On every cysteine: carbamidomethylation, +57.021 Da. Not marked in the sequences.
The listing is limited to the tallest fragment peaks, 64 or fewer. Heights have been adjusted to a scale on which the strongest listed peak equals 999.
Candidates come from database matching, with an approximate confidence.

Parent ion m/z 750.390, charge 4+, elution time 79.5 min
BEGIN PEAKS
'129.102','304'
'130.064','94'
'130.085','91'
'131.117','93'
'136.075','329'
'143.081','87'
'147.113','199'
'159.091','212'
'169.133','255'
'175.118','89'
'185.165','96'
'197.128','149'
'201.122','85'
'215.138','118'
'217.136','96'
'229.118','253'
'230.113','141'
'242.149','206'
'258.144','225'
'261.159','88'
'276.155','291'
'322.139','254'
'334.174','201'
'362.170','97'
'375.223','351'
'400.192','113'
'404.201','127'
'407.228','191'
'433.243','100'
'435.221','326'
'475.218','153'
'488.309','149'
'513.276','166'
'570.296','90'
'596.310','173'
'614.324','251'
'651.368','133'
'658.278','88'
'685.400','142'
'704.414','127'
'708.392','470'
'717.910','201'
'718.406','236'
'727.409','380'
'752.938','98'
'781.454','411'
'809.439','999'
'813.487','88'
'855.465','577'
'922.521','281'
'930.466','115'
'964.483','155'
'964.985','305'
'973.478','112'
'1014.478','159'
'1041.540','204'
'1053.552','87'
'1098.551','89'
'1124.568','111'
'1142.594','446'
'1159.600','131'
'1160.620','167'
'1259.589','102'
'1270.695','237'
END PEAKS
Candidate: RNEITLQWTKPVYDGGSMITGYIVEK [0.99]
Modifications: none; Elemental formula: C135H212N34O41S; Theoretical neutral mass: 2997.5270 Da; Matched intensity: 71%; Bond coverage: 16 of 25; Protein match: Titin (TTN, Q8WZ42); Location: 24461-24486; Protein's organism: Homo sapiens
Assignments: y7 (809.439), b7 (855.465), y6 (708.392), b9 (1142.594), b6 (727.409), y3 (375.223), imm Y (136.075), internal ITGY (435.221), b17-NH3(2+) (964.985), y1-H2O (129.102), y2 (276.155), y8 (922.521), internal PV-CO (169.133), internal TGY (322.139), internal VE (229.118), b5 (614.324), b10 (1270.695), y2-H2O (258.144), imm W (159.091), internal LQ (242.149), b8 (1041.540), internal GYI (334.174), y1 (147.113), b5-H2O (596.310), b4 (513.276), b17-H2O(2+) (964.483), internal PVYD (475.218), internal PV (197.128), y4 (488.309), y5 (651.368), internal IT (215.138), b3 (400.192), internal GYIV (433.243), y1-NH3 (130.085), internal VE-CO (201.122)

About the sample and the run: The sample comes from Homo sapiens. Experimental condition: clinical group: histologically normal; time: adult; material: heart; extract: SDS-PAGE gel protein fractionation; method: gel fractionation, LTQ Orbitrap Elite; fraction: 03. For digestion, trypsin was used. The fragments were produced by HCD.